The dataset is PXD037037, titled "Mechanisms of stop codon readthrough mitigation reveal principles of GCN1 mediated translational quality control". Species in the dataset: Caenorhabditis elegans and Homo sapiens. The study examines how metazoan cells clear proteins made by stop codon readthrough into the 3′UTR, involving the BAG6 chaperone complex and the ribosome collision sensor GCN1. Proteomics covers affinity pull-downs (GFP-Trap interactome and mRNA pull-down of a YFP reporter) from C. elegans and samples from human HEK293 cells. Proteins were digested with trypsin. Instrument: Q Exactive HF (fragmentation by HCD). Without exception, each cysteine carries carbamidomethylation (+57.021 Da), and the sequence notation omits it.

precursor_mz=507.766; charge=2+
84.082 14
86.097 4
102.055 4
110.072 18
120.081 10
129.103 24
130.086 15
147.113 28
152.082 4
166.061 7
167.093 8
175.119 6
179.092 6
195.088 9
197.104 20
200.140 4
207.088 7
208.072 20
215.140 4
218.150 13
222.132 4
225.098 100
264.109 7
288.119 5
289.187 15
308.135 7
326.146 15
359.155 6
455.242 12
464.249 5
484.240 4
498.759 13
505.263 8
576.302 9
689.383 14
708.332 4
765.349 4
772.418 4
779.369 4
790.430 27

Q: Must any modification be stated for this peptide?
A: No modifications to list.

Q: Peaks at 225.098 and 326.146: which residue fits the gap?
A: Taking the difference yields 101.048, in agreement with threonine (T), residue mass 101.048.

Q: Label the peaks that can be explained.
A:
mz,ion
84.082,imm(K-NH3)
86.097,imm(L/I)
102.055,imm(E)
110.072,imm(H)
129.103,y1-H2O
130.086,y1-NH3
147.113,y1
197.104,a2
200.140,y2-H2O
207.088,b2-H2O
215.140,TL internal
218.150,y2
225.098,b2
288.119,ASE internal
289.187,y3
308.135,b3-H2O
326.146,b3
359.155,ASEA internal
455.242,y9-H2O++
464.249,y9++
498.759,p-H2O++
505.263,y5
576.302,y6
689.383,y7
708.332,b7-H2O
772.418,y8-H2O
779.369,b8-H2O
790.430,y8

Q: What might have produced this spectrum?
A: SHTLASEAAK [firm]